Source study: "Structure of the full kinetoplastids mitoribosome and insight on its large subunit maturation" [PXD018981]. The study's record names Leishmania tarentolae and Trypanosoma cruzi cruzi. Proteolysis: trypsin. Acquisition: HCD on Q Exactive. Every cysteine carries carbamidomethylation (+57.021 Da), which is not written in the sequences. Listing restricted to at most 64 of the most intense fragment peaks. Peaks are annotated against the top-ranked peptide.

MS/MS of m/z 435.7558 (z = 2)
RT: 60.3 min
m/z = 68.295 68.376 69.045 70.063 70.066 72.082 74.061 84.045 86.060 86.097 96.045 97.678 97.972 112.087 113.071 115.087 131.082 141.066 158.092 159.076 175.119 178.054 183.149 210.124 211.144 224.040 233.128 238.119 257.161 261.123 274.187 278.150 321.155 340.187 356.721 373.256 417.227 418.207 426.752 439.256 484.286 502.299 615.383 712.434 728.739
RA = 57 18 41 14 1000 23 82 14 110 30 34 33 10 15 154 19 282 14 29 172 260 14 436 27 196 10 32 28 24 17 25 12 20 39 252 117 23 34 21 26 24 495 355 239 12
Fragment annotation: 175.119 [y1 +R] | 274.187 [y2 +V] | 373.256 [y3 +V] | 502.299 [y4 +E] | 615.383 [y5 +L] | 712.434 [y6 +P] | 356.721 [y6++] | 159.076 [b2 +GT] | 158.092 [y1-NH3] | 257.161 [y2-NH3] | 484.286 [y4-H2O] | 141.066 [b2-H2O] | 238.119 [b3-H2O] | 131.082 [a2] | 426.752 [precursor-H2O++] | 183.149 [int PL-CO] | 211.144 [int PL] | 340.187 [int PLE] | 439.256 [int PLEV] | 70.066 [Imm-P] | 72.082 [Imm-V] | 74.061 [Imm-T] | 84.045 [Imm-E-H2O] | 86.097 [Imm-L/I] | 112.087 [Imm-R-NH3]
Shortlist: {"GTPLEVVR": "99%"}
Mods: none
Calculated monoisotopic mass: 869.4971 Da
Explained intensity: 86%
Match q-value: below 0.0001
Residues whose order the peaks leave open: G1-T2